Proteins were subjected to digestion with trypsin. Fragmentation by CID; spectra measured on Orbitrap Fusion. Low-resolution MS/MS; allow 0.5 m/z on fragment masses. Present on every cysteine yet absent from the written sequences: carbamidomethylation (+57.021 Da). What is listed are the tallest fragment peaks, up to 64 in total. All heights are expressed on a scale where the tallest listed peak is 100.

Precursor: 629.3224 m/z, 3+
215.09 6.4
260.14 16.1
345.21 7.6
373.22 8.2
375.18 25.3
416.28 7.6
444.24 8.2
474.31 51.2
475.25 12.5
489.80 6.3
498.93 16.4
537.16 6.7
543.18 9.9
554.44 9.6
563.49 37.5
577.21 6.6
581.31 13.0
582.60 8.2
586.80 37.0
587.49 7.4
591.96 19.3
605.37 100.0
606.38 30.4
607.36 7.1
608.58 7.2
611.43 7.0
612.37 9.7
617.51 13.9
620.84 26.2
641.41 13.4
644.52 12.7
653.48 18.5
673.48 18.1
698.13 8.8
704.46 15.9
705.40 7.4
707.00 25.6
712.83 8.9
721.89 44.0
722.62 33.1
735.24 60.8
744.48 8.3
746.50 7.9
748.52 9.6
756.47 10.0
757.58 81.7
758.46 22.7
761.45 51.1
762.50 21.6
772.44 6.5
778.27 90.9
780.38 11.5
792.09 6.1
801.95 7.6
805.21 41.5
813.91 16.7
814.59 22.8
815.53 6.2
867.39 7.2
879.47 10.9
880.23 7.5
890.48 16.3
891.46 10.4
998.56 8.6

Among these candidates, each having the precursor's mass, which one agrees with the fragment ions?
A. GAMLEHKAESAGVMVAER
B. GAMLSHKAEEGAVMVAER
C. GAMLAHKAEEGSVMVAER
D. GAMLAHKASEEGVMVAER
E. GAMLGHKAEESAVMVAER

(D)

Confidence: secure
Fragment ions:
- b3, 260.14
- a4, 345.21
- b4, 373.22
- y3, 375.18
- a5, 416.28
- b5, 444.24
- y4, 474.31
- y4 isotope, 475.25
- b10-H2O(2+), 489.80
- b10(2+), 498.93
- y15(3+), 543.18
- b11(2+), 563.49
- b6, 581.31
- y16(3+), 586.80
- b12(2+), 591.96
- y5, 605.37
- y5 isotope, 606.38
- b13(2+), 641.41
- y12-H2O(2+), 644.52
- y12(2+), 653.48
- y6, 704.46
- y6 isotope, 705.40
- b14(2+), 707.00
- y13(2+), 721.89
- b15(2+), 756.47
- y14(2+), 757.58
- y7, 761.45
- y7 isotope, 762.50
- b8, 780.38
- b16(2+), 792.09
- y15(2+), 813.91
- b9, 867.39
- y16(2+), 879.47
- y8, 890.48
- y8 isotope, 891.46